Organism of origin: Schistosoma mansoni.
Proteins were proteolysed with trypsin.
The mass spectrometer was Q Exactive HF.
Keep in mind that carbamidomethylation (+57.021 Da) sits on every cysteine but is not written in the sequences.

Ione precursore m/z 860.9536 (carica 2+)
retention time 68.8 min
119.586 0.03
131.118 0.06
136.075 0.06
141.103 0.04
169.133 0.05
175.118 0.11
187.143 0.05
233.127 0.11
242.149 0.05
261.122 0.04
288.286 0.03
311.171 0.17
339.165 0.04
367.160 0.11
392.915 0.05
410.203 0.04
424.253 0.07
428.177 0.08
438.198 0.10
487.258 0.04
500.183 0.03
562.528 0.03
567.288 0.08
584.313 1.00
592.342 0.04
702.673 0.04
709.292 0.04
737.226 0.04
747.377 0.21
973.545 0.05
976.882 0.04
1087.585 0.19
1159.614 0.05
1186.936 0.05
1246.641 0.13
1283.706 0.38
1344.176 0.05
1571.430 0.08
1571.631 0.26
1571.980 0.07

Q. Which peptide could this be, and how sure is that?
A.
* [Gln->pyro-Glu]-QGTPAPVNILYPPSQR (confidence 99%)

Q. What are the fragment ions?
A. 584.313 (y5), 1283.706 (y11), 747.377 (y6), 1087.585 (y9), 311.171 (int. PVN), 367.160 (b4), 233.127 (int. YP-CO), 175.118 (y1), 438.198 (b5), 567.288 (y5-NH3), 424.253 (int. PVNI), 136.075 (imm Y), 973.545 (y8), 592.342 (int. PAPVNI), 410.203 (a5), 339.165 (a4), 487.258 (y4), 261.122 (int. YP)

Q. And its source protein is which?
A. Rna recognition motif (Rrm) domain containing protein, putative (G4LWW6), residues 244 to 259; the same sequence is also encoded elsewhere (other genes: 2).

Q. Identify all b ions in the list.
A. b4 and b5.

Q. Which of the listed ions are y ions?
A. y1, y4, y5, y6, y8, y9 and y11.

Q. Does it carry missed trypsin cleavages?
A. No missed cleavages.